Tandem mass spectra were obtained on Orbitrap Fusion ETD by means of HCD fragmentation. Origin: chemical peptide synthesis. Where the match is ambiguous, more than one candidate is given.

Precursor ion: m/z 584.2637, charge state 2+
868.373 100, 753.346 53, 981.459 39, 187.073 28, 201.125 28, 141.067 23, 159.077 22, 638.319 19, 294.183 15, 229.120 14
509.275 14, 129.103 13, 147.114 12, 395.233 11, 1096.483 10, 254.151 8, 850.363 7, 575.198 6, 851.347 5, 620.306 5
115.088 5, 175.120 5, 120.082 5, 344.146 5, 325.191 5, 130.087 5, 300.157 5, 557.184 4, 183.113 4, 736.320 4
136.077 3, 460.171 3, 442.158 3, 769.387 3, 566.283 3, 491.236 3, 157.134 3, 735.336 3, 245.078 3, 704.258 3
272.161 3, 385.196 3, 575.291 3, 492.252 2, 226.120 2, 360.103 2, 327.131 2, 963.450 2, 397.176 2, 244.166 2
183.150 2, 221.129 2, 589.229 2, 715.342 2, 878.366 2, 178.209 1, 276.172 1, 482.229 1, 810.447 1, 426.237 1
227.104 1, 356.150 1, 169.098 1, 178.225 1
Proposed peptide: DALDDENTFK (99%)
Calculated monoisotopic mass: 1166.5091 Da
Mass error: +3.2 ppm
Backbone bonds with an ion: 8 of 9
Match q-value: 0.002
Cleavage: one end was not made by the enzyme
Order taken from the database: D1-A2
Ion assignments:
- 120.082: immonium F
- 129.103: y1-18
- 130.087: y1-17
- 147.114: y1
- 159.077: a2
- 187.073: b2
- 201.125: internal-LD-28
- 229.120: internal-LD
- 245.078: internal-DE
- 272.161: a3
- 276.172: y2-18
- 294.183: y2
- 300.157: b3
- 344.146: internal-LDD
- 360.103: internal-DDE
- 395.233: y3
- 397.176: b4-18
- 460.171: internal-DENT
- 482.229: y8-18^2
- 491.236: y8^2
- 492.252: y4-17
- 509.275: y4
- 620.306: y5-18
- 638.319: y5
- 735.336: y6-18
- 736.320: y6-17
- 753.346: y6
- 850.363: y7-18
- 851.347: y7-17
- 868.373: y7
- 963.450: y8-18
- 981.459: y8